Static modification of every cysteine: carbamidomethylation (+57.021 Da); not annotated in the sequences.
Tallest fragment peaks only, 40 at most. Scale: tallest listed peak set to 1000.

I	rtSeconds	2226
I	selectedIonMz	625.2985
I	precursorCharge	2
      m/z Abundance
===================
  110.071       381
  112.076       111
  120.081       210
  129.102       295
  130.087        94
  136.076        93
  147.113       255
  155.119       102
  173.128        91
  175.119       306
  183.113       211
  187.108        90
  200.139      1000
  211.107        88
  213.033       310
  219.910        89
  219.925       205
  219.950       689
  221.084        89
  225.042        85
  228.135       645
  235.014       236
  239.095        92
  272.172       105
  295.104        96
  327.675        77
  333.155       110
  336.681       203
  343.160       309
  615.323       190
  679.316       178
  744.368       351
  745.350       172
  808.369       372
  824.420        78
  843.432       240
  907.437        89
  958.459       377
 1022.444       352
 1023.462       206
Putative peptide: NLDVEASM[Oxidation]QAR
ID confidence: 99%
Alternatives: none in contention
Elemental formula: C49H84N16O20S
Monoisotopic mass: 1248.5769 Da
Intensity explained: 48%
Measured neutral mass: 1248.582 Da
Order not shown by the fragments: N1-L2, A6-A10
Annotation:
- 175.119: y1
- 679.316: y6
- 808.369: y7
- 907.437: y8
- 1022.444: y9
- 228.135: b2
- 343.160: b3
- 615.323: y6-CH4SO
- 744.368: y7-CH4SO
- 843.432: y8-CH4SO
- 958.459: y9-CH4SO
- 211.107: b2-NH3
- 200.139: a2

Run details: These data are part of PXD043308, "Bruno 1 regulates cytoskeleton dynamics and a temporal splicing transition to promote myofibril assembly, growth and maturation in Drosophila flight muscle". Derived from Drosophila melanogaster. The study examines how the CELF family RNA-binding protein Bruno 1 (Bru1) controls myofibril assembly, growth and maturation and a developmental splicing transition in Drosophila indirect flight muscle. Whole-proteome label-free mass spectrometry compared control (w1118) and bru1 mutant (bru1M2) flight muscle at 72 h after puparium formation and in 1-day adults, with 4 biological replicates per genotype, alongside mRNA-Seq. The enzyme used for digestion was trypsin. The measurements used Q Exactive HF as the mass spectrometer and HCD for fragmentation.